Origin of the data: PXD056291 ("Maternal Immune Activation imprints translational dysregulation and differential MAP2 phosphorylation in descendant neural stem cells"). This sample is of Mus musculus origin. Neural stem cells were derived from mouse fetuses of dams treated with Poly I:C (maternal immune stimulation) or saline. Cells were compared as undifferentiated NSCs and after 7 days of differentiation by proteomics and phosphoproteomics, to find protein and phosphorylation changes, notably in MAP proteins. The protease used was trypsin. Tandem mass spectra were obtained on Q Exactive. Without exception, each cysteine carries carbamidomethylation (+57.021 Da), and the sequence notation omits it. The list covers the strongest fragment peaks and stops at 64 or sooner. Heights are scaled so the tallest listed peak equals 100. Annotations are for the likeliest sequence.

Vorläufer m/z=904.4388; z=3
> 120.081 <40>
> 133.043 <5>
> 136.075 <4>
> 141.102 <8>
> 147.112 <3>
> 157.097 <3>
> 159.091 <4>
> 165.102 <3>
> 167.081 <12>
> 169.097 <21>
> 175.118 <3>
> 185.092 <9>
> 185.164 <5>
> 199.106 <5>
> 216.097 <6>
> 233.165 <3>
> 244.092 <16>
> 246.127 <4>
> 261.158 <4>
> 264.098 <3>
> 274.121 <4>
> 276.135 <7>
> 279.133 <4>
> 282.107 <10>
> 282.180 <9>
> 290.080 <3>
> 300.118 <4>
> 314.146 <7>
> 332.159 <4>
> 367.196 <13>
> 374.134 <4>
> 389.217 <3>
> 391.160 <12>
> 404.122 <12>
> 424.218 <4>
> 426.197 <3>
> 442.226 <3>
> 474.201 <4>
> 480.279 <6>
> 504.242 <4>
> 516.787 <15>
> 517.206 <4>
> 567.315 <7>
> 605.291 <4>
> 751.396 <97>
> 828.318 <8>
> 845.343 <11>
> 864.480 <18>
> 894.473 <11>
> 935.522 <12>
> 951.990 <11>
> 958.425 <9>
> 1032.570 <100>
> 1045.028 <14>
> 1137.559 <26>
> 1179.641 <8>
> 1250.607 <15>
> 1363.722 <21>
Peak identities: imm(F) at 120.08 | imm(C(cam)) at 133.04 | imm(Y) at 136.08 | int. PA-CO at 141.10 | y1 at 147.11 | int. PS-CO at 157.10 | int. PS-H2O at 167.08 | int. PA at 169.10 | int. PS at 185.09 | a2 at 216.10 | int. LF-CO at 233.17 | b2 at 244.09 | int. CL-CO at 246.13 | int. LF at 261.16 | int. CL at 274.12 | int. FQ at 276.14 | int. DPS-H2O at 282.11 | int. PAL at 282.18 | int. EC at 290.08 | int. DPS at 300.12 | int. PSF at 332.16 | y3 at 367.20 | int. LFQ at 389.22 | int. FQD at 391.16 | b3 at 404.12 | int. PSSLG at 442.23 | int. CLEA at 474.20 | y4 at 480.28 | int. LFQD at 504.24 | y10 2+ at 516.79 | b4 at 517.21 | y5 at 567.32 | int. PSSLGY at 605.29 | y7 at 751.40 | b8-NH3 at 828.32 | b8 at 845.34 | y8 at 864.48 | y9 at 935.52 | b9 at 958.43 | y10 at 1032.57 | y11 at 1179.64 | y13 at 1363.72
Top candidate: NECLEAGALFQDPSFPALPSSLGYK
Confidence: 99%
PTMs: only the fixed ones | Calculated monoisotopic mass: 2710.2949 Da | Backbone bonds with an ion: 15 of 24 | Protein: Calpain-2 catalytic subunit (Capn2, O08529) | Protein's organism: Mus musculus | Residues whose order the peaks leave open: N1-E2, E5-A8, F10-D12, P13-S14, P19-S20, G23-Y24